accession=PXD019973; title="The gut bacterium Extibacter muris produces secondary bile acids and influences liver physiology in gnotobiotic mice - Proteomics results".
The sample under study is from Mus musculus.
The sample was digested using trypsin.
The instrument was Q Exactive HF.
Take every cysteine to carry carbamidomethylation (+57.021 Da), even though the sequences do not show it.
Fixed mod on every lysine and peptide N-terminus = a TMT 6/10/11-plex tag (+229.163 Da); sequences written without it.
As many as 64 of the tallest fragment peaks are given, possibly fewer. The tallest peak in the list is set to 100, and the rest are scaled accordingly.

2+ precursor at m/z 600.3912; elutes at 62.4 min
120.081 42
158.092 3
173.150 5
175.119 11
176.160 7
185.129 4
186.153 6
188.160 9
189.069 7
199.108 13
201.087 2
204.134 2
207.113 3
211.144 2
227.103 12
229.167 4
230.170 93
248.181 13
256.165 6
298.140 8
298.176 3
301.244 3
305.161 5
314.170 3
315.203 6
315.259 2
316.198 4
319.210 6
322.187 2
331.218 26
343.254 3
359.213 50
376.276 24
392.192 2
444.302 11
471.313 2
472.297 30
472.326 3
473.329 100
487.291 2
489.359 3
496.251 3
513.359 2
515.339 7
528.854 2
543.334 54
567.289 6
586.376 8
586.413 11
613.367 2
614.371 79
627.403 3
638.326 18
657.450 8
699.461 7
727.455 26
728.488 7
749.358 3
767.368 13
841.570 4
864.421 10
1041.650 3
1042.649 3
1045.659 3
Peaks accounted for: 185.129 internal-LA; 211.144 internal-LP; 230.170 whole tag; 256.165 internal-LAA; 331.218 a1; 359.213 b1; 376.276 y1; 444.302 a2; 472.297 b2; 473.329 y2; 515.339 a3; 543.334 b3; 586.376 a4; 586.413 y3; 614.371 b4; 657.450 y4; 699.461 a5; 727.455 b5; 728.488 y5; 841.570 y6
Candidate: ELAALPK, almost certain
PTMs: only the fixed ones | Monoisotopic mass: 1198.7691 Da | Mass error: -1.0 ppm | Precursor neutral mass: 1198.768 Da